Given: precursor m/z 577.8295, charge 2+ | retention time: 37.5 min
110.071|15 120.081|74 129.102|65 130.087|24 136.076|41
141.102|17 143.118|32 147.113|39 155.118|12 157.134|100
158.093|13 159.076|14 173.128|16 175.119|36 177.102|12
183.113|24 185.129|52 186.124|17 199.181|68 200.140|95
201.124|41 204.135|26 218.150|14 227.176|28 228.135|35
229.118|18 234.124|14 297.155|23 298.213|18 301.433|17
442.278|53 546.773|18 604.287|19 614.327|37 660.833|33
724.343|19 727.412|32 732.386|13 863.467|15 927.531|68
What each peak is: 175.12 = y(1), 442.28 = y(4), 614.33 = y(6), 727.41 = y(7), 927.53 = y(9), 228.14 = b(2), 158.09 = y(1)-NH3, 297.16 = b(3)-H2O, 200.14 = a(2)
Candidates, best first:
#1 NISLLGDGPLR, 99%
Explained intensity: 30% | Cleavages seen: 5 of 10 | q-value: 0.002 | Organism: Equus caballus | Order taken from the database: N1-I2, S3-L4, G6-D7, G8-L10

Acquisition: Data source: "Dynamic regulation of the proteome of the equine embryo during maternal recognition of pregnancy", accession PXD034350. Source species: Equus caballus. Sample conditions: material: embryo (conceptus). Peptides were generated by digestion with trypsin. Mass spectrometer Q Exactive HF, fragmentation HCD.